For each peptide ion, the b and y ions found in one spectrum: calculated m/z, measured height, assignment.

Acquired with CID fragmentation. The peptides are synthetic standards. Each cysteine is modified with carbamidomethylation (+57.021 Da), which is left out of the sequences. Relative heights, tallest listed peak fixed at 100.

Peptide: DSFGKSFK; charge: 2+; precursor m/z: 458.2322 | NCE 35
147.113[6] [y1]
203.066[10] [b2]
255.158[1] [y4²⁺]
283.668[1] [y5²⁺]
294.181[4] [y2]
350.135[1] [b3]
357.203[62] [y6²⁺]
381.213[15] [y3]
385.179[1] [b7²⁺]
400.719[100] [y7²⁺]
407.156[4] [b4]
509.308[7] [y4]
535.251[3] [b5]
566.330[63] [y5]
622.283[3] [b6]
713.398[41] [y6]
769.352[13] [b7]
800.430[1] [y7]

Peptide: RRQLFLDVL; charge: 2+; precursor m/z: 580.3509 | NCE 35
231.170[1] [y2]
277.680[1] [b4²⁺]
313.210[1] [b2]
346.197[1] [y3]
351.214[1] [b5²⁺]
407.756[3] [b6²⁺]
441.268[1] [b3]
459.281[1] [y4]
465.269[100] [b7²⁺]
502.300[1] [y8²⁺]
514.804[5] [b8²⁺]
554.352[1] [b4]
606.350[1] [y5]
701.421[1] [b5]
719.434[1] [y6]
814.505[1] [b6]
847.492[1] [y7]
929.532[1] [b7]
1003.594[1] [y8]
1028.600[1] [b8]

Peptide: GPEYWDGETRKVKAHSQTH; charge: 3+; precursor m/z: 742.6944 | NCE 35
257.124[4] [y2]
284.124[8] [b3]
305.141[1] [y5²⁺]
385.183[1] [y3]
404.707[1] [y7²⁺]
447.187[5] [b4]
454.241[5] [y8²⁺]
472.215[9] [y4]
518.288[2] [y9²⁺]
596.257[2] [b10²⁺]
596.339[2] [y10²⁺]
609.274[11] [y5]
633.267[9] [b5]
646.863[30] [y11²⁺]
660.304[7] [b11²⁺]
680.311[20] [y6]
709.839[13] [b12²⁺]
748.294[7] [b6]
773.886[7] [b13²⁺]
797.408[46] [y14²⁺]
805.315[1] [b7]
808.406[17] [y7]
809.405[15] [b14²⁺]
877.934[17] [b15²⁺]
890.448[90] [y15²⁺]
907.474[8] [y8]
921.450[5] [b16²⁺]
934.358[2] [b8]
971.980[79] [y16²⁺]
985.479[33] [b17²⁺]
1036.003[100] [b18²⁺]
1036.501[100] [y17²⁺]
1085.027[1] [y18²⁺]
1191.506[2] [b10]
1191.671[2] [y10]
1292.718[1] [y11]
1319.601[2] [b11]
1418.670[2] [b12]
1421.761[1] [y12]
1478.782[1] [y13]
1546.765[1] [b13]
1617.802[1] [b14]

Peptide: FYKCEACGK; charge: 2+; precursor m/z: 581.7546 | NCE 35
204.134[3] [y2]
218.105[1] [y4²⁺]
300.136[1] [b4²⁺]
311.139[7] [b2]
362.641[1] [y6²⁺]
364.165[9] [y3]
400.176[2] [b6²⁺]
426.689[73] [y7²⁺]
435.202[16] [y4]
439.234[3] [b3]
480.191[1] [b7²⁺]
508.220[38] [y8²⁺]
508.702[38] [b8²⁺]
564.245[35] [y5]
599.265[8] [b4]
724.275[100] [y6]
728.307[8] [b5]
799.344[7] [b6]
852.370[65] [y7]
959.375[7] [b7]
1015.434[3] [y8]
1016.396[6] [b8]

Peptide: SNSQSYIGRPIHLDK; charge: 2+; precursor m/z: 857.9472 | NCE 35
262.140[2] [y2]
289.114[1] [b3]
375.224[5] [y3]
417.173[1] [b4]
468.275[1] [y8²⁺]
497.241[1] [b9²⁺]
504.205[2] [b5]
512.283[10] [y4]
545.767[1] [b10²⁺]
602.309[1] [b11²⁺]
606.348[1] [y10²⁺]
625.367[1] [y5]
649.864[7] [y11²⁺]
667.268[2] [b6]
670.839[27] [b12²⁺]
713.894[10] [y12²⁺]
722.420[20] [y6]
727.381[23] [b13²⁺]
757.410[11] [y13²⁺]
780.352[2] [b7]
784.894[100] [b14²⁺]
814.431[2] [y14²⁺]
837.374[3] [b8]
878.521[3] [y7]
935.542[32] [y8]
993.475[33] [b9]
1048.626[15] [y9]
1090.528[1] [b10]
1203.612[31] [b11]
1211.690[7] [y10]
1298.722[10] [y11]
1340.671[16] [b12]
1426.780[1] [y12]
1453.755[10] [b13]
1513.812[1] [y13]
1568.782[3] [b14]

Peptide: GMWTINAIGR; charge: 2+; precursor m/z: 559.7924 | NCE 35
175.119[3] [y1]
189.069[3] [b2]
232.140[34] [y2]
265.656[1] [y5²⁺]
322.198[2] [y6²⁺]
345.224[18] [y3]
375.149[11] [b3]
416.262[15] [y4]
465.761[100] [y8²⁺]
476.196[19] [b4]
530.305[69] [y5]
531.282[12] [y9²⁺]
589.280[18] [b5]
643.389[31] [y6]
703.323[6] [b6]
744.436[43] [y7]
774.360[9] [b7]
887.444[25] [b8]
930.516[18] [y8]
944.466[5] [b9]

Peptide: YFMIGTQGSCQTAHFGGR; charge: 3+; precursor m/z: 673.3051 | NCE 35
232.140[1] [y2]
287.148[1] [y5²⁺]
289.162[1] [y3]
311.139[23] [b2]
373.191[1] [y7²⁺]
436.230[1] [y4]
437.220[1] [y8²⁺]
442.180[20] [b3]
517.235[2] [y9²⁺]
555.264[12] [b4]
560.751[3] [y10²⁺]
573.289[1] [y5]
589.262[19] [y11²⁺]
612.285[2] [b5]
644.326[3] [y6]
653.291[9] [y12²⁺]
703.815[15] [y13²⁺]
713.333[2] [b6]
732.326[100] [y14²⁺]
745.374[1] [y7]
788.868[52] [y15²⁺]
791.842[1] [b14²⁺]
841.391[3] [b7]
854.388[84] [y16²⁺]
865.377[1] [b15²⁺]
873.433[1] [y8]
898.413[1] [b8]
922.398[1] [b17²⁺]
927.922[6] [y17²⁺]
985.445[1] [b9]
1033.463[1] [y9]
1120.495[1] [y10]
1145.475[1] [b10]
1177.517[1] [y11]
1273.534[1] [b11]
1445.619[1] [b13]

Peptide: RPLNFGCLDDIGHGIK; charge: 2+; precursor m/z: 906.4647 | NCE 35
260.197[1] [y2]
317.218[8] [y3]
367.245[8] [b3]
454.277[10] [y4]
481.288[3] [b4]
484.264[9] [y9²⁺]
511.299[15] [y5]
537.263[5] [b9²⁺]
564.279[10] [y10²⁺]
624.383[57] [y6]
628.357[16] [b5]
651.319[6] [b11²⁺]
666.324[6] [y12²⁺]
685.378[12] [b6]
723.346[12] [y13²⁺]
739.410[40] [y7]
748.359[38] [b13²⁺]
776.870[60] [b14²⁺]
779.888[8] [y14²⁺]
828.414[12] [y15²⁺]
833.412[100] [b15²⁺]
845.409[23] [b7]
854.437[25] [y8]
958.493[12] [b8]
967.521[8] [y9]
1073.520[41] [b9]
1127.551[6] [y10]
1184.573[11] [y11]
1188.547[97] [b10]
1301.631[16] [b11]
1331.641[4] [y12]
1358.652[26] [b12]
1445.684[5] [y13]
1495.711[14] [b13]
1552.733[1] [b14]
1558.768[28] [y14]
1655.821[4] [y15]
1665.817[6] [b15]

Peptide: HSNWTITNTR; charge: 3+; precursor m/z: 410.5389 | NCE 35
170.074[1] [b3²⁺]
175.119[1] [y1]
195.608[1] [y3²⁺]
225.098[1] [b2]
246.132[17] [y4²⁺]
263.114[4] [b4²⁺]
276.167[4] [y2]
302.674[26] [y5²⁺]
313.638[56] [b5²⁺]
339.141[2] [b3]
353.198[5] [y6²⁺]
370.180[27] [b6²⁺]
390.210[21] [y3]
420.704[12] [b7²⁺]
477.725[3] [b8²⁺]
491.257[100] [y4]
503.259[1] [y8²⁺]
525.220[12] [b4]
528.249[1] [b9²⁺]
546.775[1] [y9²⁺]
604.341[45] [y5]
626.268[25] [b5]
705.389[2] [y6]
739.352[8] [b6]
840.400[1] [b7]
954.443[1] [b8]

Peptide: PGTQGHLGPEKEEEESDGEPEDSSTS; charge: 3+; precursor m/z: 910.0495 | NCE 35
256.129[1] [b3]
294.130[1] [y3]
346.180[1] [b7²⁺]
381.162[1] [y4]
384.188[1] [b4]
423.217[1] [b9²⁺]
441.209[1] [b5]
487.738[2] [b10²⁺]
496.189[3] [y5]
551.786[2] [b11²⁺]
578.268[4] [b6]
616.307[2] [b12²⁺]
625.231[1] [y6]
680.828[8] [b13²⁺]
691.352[8] [b7]
722.284[100] [y7]
745.350[15] [b14²⁺]
748.374[4] [b8]
809.871[30] [b15²⁺]
845.426[2] [b9]
851.326[4] [y8]
877.840[4] [y16²⁺]
939.411[10] [b18²⁺]
942.361[1] [y17²⁺]
974.469[3] [b10]
1019.398[6] [y19²⁺]
1023.375[4] [y10]
1102.564[1] [b11]
1110.407[7] [y11]
1144.470[1] [y21²⁺]
1231.607[1] [b12]
1237.010[1] [y23²⁺]
1239.450[4] [y12]
1287.534[1] [y24²⁺]
1316.044[1] [y25²⁺]
1360.649[1] [b13]
1368.492[1] [y13]
1489.692[1] [b14]
1497.535[1] [y14]
1626.577[1] [y15]
1705.766[1] [b16]
1754.672[1] [y16]
1820.793[1] [b17]